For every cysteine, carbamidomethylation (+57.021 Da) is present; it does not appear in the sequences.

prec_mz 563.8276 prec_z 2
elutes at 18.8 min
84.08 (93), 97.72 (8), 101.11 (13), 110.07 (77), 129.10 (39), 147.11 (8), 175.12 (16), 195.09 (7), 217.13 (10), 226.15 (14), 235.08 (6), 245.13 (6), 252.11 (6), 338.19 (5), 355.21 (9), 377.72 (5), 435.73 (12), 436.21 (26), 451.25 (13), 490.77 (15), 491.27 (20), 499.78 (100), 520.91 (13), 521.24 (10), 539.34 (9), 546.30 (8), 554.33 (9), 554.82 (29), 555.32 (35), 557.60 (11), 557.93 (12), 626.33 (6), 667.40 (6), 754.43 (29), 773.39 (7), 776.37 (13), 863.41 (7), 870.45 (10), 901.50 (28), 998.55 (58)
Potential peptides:
1. KPFSQHVRK 99%
Mods: none | Formula: C51H83N17O12 | Theoretical neutral mass: 1125.6407 Da | Matched intensity: 76% | Bonds covered: 6 of 8 | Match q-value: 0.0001 | Protein match: Large ribosomal subunit protein eL6 (RPL6, Q02878) | Protein positions: 131-139 | Observed mass: 1125.641 Da | Stretches of unproven order: H6-R8
Fragment ions: 147.11 y1; 539.34 y4; 667.40 y5; 754.43 y6; 377.72 y6++; 901.50 y7; 451.25 y7++; 998.55 y8; 499.78 y8++; 226.15 b2; 490.77 b8++; 129.10 y1-H2O; 491.27 y8-NH3++; 355.21 b3-H2O; 101.11 a1; 554.82 precursor-H2O++; 555.32 precursor-NH3++; 217.13 int PF-CO; 245.13 int PF; 84.08 K-NH3 immonium; 110.07 H immonium

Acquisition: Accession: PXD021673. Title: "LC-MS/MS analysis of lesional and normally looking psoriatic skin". The sample was taken from Homo sapiens. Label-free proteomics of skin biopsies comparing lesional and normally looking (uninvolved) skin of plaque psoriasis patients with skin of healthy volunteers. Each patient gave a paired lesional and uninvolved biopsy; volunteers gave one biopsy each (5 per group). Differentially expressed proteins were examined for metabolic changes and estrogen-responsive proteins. Conditions of this sample: material: healthy skin; clinical group: healthy volunteer. Digestion: trypsin. Run on Q Exactive, fragmented with HCD.